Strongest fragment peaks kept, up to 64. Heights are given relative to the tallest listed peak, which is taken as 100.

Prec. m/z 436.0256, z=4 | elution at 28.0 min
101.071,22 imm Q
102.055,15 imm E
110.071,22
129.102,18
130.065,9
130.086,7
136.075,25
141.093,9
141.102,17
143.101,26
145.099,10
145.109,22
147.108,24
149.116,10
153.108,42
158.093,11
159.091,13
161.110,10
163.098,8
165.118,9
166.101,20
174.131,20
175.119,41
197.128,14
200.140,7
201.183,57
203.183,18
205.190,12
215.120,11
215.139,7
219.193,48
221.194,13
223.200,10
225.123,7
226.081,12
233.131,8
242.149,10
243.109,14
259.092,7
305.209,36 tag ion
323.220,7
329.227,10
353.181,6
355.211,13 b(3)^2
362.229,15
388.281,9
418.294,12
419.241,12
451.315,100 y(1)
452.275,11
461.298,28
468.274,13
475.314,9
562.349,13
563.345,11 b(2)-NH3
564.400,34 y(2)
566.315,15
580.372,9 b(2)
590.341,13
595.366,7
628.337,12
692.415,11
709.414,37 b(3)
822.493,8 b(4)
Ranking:
#1 FK(itraq8)EIQNLIK(itraq8) [secure, 99%]
Chemical formula: C67[13C]14H137N19[15N]2O20; Explained intensity: 26%; Cleavages seen: 5 of 8; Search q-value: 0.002; Residues the ladder does not order: F1-K2, Q5-L7

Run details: The protease used was trypsin. Recorded on Q Exactive.